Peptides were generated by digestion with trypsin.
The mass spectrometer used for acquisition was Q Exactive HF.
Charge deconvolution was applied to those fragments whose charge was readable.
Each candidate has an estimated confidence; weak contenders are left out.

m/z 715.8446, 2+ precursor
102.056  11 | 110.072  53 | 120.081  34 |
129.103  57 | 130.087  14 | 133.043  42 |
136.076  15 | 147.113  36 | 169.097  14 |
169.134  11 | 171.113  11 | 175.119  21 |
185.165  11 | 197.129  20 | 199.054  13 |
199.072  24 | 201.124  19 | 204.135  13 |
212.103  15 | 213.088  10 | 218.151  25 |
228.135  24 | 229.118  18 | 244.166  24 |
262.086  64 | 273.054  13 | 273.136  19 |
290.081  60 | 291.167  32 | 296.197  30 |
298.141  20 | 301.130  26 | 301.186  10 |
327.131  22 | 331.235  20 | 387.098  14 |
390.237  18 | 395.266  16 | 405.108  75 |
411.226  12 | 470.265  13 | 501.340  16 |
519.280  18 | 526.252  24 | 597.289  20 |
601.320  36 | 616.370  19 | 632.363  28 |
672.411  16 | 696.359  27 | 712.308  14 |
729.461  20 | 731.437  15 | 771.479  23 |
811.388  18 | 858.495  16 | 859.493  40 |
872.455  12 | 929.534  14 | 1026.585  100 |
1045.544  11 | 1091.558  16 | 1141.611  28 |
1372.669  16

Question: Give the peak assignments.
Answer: 147.11: y1 | 218.15: y2 | 331.24: y3 | 501.34: y5 | 616.37: y6 | 858.50: y8 | 929.53: y9 | 1026.59: y10 | 1141.61: y11 | 290.08: b2 | 405.11: b3 | 129.10: y1-18 | 130.09: y1-17 | 201.12: y2-17 | 387.10: b3-18 | 133.04: a1 | 262.09: a2 | 298.14: int. PAE | 411.23: int. PAEL | 526.25: int. PAELD | 597.29: int. PAELDA | 102.06: E immonium

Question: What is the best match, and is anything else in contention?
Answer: C[Carbamidomethyl]EDPAELDAVIAK
How sure: 99%
Runners-up: none in contention

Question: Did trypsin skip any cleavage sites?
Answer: No, none.

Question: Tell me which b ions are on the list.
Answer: b2 and b3.

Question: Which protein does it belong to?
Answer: Acetolactate synthase (ilvB2, A0ABY3YXL5), residues 560 to 572.